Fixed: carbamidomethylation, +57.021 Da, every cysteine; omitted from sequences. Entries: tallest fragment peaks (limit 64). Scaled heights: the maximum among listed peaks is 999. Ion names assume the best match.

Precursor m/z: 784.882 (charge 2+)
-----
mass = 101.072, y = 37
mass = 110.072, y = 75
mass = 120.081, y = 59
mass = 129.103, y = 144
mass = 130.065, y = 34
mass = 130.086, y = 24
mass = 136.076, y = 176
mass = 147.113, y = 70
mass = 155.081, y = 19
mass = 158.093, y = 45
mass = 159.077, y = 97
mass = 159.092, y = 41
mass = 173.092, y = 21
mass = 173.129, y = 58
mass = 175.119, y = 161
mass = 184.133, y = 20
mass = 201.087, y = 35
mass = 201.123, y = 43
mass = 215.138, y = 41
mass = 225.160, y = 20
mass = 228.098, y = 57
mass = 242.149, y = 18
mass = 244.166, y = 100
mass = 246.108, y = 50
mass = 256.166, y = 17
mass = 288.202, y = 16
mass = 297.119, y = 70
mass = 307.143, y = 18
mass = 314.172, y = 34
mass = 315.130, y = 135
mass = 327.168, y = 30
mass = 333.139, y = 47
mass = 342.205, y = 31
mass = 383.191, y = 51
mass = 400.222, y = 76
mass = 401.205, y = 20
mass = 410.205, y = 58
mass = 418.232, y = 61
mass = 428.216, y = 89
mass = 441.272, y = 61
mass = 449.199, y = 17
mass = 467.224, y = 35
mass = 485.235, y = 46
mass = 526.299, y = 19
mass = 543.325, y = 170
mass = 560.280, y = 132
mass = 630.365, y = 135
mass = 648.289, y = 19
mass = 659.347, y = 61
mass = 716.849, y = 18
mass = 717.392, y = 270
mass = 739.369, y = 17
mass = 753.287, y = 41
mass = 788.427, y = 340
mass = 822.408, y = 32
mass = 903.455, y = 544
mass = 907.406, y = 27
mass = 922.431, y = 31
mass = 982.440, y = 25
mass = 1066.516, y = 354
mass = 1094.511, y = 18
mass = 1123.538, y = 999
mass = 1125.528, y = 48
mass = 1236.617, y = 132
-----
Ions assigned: 175.12 y1 | 288.20 y2 | 543.33 y5 | 717.39 y7 | 788.43 y8 | 903.46 y9 | 1066.52 y10 | 1123.54 y11 | 1236.62 y12 | 159.08 b2 | 246.11 b3 | 333.14 b4 | 158.09 y1-NH3 | 526.30 y5-NH3 | 228.10 b3-H2O | 315.13 b4-H2O | 428.22 b5-H2O | 485.24 b6-H2O | 173.13 int(SL-CO) | 201.12 int(SL) | 136.08 immonium Y
Proposed peptides:
1) TGSSLGYDASSPASLR: 99%
PTMs: none | Elemental formula: C65H105N19O26 | Calculated monoisotopic mass: 1567.7478 Da | Intensity explained: 67% | Organism: Trypanosoma brucei | Peptide ends: one end was not made by the enzyme

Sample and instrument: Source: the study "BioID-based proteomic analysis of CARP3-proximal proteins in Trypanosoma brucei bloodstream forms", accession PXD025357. This sample is of Trypanosoma brucei origin. The digesting enzyme was trypsin. Instrument of acquisition: Q Exactive. Peaks come from MaxQuant's processed lists, in which most multiply charged fragments are given as 1+.